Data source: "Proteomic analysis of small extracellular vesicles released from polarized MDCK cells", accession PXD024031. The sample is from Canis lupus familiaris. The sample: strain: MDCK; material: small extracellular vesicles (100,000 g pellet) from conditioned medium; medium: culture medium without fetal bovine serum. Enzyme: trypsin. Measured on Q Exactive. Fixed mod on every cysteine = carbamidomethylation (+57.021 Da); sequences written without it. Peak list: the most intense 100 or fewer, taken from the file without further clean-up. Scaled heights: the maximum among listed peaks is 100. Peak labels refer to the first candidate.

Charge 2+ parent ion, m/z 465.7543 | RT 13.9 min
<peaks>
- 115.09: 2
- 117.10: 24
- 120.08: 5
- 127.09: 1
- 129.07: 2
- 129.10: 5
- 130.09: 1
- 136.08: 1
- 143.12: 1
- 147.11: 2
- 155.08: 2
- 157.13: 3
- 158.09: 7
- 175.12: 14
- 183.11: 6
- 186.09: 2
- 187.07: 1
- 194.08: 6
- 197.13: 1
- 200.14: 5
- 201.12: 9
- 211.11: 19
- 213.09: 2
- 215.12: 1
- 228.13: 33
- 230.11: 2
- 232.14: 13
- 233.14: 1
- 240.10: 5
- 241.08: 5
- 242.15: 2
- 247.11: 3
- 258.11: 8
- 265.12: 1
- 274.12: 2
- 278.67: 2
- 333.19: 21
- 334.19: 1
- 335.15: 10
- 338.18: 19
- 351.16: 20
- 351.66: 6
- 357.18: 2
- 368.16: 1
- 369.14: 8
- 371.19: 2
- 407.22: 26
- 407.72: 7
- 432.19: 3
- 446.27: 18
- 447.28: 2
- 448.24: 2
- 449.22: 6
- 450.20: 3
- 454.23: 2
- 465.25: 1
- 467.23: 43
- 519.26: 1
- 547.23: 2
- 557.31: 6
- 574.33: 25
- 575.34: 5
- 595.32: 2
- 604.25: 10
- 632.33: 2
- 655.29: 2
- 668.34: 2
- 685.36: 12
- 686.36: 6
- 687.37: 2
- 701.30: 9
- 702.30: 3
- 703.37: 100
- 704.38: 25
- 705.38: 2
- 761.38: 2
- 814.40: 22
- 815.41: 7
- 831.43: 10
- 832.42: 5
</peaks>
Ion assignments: y6 = 703.37, b2 = 228.13, y7-18^2+ = 407.22, y5 = 574.33, y6 iso1 = 704.38, y7-17 = 814.40, y3 = 333.19, b2-17 = 211.11, y4 = 446.27, y1 = 175.12, y2 = 232.14, y6-18 = 685.36, y7 = 831.43, internal QE = 258.11, y7-18^2+ iso1 = 407.72, y7-17 iso1 = 815.41, y1-17 = 158.09, y6-18 iso1 = 686.36, internal QE-18 = 240.10, y5 iso1 = 575.34, a2 = 200.14, y6 iso2 = 705.38, y5-18^2+ = 278.67, internal QL = 242.15, b3 = 357.18, y4 iso1 = 447.28, internal QE-28 = 230.11, internal EQL = 371.19, y3 iso1 = 334.19, y2-17 = 215.12, y2 iso1 = 233.14
Putative IDs:
#1 VQEQLTGR	almost certain, 99%
Modifications: none; Elemental formula: C38H67N13O14; Theoretical neutral mass: 929.4930 Da; Error: +1.1 ppm; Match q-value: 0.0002; Order not shown by the fragments: none